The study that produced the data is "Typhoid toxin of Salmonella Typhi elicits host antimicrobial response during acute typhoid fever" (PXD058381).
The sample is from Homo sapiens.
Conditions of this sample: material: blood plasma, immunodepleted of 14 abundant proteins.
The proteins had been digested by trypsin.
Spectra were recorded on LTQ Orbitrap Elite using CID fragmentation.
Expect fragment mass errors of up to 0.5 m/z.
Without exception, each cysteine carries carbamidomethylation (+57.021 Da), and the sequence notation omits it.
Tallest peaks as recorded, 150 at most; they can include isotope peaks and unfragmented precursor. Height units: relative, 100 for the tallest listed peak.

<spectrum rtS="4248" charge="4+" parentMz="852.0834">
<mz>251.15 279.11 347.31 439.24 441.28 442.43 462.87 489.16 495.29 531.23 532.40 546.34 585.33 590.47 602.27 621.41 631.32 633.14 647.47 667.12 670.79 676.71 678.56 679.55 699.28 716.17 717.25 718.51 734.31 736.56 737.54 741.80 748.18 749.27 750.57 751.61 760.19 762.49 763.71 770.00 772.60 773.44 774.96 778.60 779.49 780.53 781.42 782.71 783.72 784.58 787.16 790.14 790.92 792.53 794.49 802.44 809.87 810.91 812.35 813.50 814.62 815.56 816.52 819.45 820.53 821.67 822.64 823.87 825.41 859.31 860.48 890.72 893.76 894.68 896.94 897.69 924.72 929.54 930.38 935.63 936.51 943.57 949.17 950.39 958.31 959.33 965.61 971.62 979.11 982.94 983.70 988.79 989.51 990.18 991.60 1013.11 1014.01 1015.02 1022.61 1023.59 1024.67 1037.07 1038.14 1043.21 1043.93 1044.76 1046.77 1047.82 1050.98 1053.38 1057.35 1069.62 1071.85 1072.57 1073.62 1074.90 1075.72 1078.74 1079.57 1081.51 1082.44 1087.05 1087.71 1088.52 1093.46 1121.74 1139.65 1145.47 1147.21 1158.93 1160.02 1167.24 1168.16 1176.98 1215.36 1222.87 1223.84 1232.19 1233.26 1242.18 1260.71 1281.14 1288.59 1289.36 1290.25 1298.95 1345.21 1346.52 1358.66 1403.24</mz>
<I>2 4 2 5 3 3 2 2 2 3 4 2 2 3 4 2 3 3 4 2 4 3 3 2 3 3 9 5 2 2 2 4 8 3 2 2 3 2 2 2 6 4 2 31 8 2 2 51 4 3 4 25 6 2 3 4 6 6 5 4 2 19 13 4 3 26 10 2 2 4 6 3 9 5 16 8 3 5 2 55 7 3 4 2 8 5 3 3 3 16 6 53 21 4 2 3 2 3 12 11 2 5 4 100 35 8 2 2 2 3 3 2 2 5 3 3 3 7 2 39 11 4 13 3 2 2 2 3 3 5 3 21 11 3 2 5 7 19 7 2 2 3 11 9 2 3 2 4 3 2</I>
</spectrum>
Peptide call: YDYCDILECEEECMHCSGEN(deam)YDGKISK [likely, 70%]; or YDYCDILECEEECMHCSGENYDGKISK with an M+1 precursor [long shot, 10%]; or other [long shot, 20%]
Deamidation and a 13C precursor both add about 1 Da.
Measured neutral mass: 3404.304 Da
Marked peaks, taking the likeliest candidate:
y3 +ISK 347.31
y5 +GK 532.40
y6 +D 647.47
y12 1358.66
y15^2 +CMH 893.76
y17^2 +EE 1022.61
y18^2 +E 1087.71
y19^3 +C 778.60
y20^3 +E 821.67
y21^2 +L 1288.59
y23^3 +DI 935.63
y24^3 +C 988.79
y25^3 +Y 1043.21
y26^3 +D 1081.51
b2 +YD 279.11
b4 +YC 602.27
b5 +D 717.25
b8 +ILE 1072.57
y24-18^3 982.94
y19^2 or b18-18^2 1167.24
y20^2 or b19-18^2 1232.19
b8 13C 1073.62